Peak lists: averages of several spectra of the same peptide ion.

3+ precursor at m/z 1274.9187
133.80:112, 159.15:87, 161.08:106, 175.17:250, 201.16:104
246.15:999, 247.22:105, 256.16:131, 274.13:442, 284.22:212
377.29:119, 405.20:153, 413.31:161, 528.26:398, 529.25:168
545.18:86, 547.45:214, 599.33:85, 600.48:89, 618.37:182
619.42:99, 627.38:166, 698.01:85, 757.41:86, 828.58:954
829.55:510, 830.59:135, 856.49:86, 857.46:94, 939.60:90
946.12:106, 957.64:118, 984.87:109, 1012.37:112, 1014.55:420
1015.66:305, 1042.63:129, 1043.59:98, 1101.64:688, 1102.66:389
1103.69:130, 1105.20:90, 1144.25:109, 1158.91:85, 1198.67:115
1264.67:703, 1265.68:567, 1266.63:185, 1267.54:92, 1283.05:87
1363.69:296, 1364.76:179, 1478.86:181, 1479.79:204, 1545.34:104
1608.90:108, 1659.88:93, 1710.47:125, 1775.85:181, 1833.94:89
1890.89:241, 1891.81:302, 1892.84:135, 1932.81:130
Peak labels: 159.15 (imm. W), 175.17 (y1), 246.15 (a2), 256.16 (b2-H2O), 274.13 (b2), 377.29 (y3), 405.20 (b3), 547.45 (y5), 618.37 (y6), 828.58 (y8), 829.55 (y8 isotope), 939.60 (y9-H2O), 946.12 (y17(2+)), 957.64 (y9), 1014.55 (y10), 1101.64 (y11), 1102.66 (y11 isotope), 1264.67 (y12), 1265.68 (y12 isotope), 1363.69 (y13), 1364.76 (y13 isotope), 1478.86 (y14), 1479.79 (y14 isotope), 1608.90 (y28(2+)), 1833.94 (b15), 1890.89 (y17), 1891.81 (y17 isotope), 1932.81 (b16)
Matches:
* C[Carbamidomethyl]IMSN[Deamidated]QGVWYLDHLDVPWEDVYSGEPLAGISDR (leaning)
* C[Carbamidomethyl]IMSNQ[Deamidated]GVWYLDHLDVPWEDVYSGEPLAGISDR (doubtful)
Same sequence; the site is what is uncertain.

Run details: Species: Zea mays. Fragmentation: HCD. Fragment m/z values are accurate only to about 0.5.